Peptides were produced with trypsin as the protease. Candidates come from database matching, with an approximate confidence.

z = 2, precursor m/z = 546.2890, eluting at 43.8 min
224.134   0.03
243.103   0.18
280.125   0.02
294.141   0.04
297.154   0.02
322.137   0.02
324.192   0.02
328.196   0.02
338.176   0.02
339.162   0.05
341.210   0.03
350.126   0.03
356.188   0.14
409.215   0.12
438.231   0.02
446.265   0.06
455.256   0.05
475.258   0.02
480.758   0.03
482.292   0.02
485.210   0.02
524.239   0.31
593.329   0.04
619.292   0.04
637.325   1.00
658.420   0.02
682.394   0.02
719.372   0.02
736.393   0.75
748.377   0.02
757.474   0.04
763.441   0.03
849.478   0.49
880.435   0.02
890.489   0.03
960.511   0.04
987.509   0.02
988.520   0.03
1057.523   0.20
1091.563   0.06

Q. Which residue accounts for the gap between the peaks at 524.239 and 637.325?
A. Here the gap is 113.086, a match for leucine or isoleucine (L/I) with its residue mass of 113.084.

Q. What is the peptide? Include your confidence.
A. NQLVLDFSR (confidence 99%)

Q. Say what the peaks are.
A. 243.103 -> b2, 328.196 -> a3, 338.176 -> b3-H2O, 339.162 -> b3-NH3, 356.188 -> b3, 409.215 -> y3, 438.231 -> b4-NH3, 455.256 -> b4, 480.758 -> y8-NH3++, 524.239 -> y4, 637.325 -> y5, 719.372 -> y6-NH3, 736.393 -> y6, 849.478 -> y7, 960.511 -> y8-NH3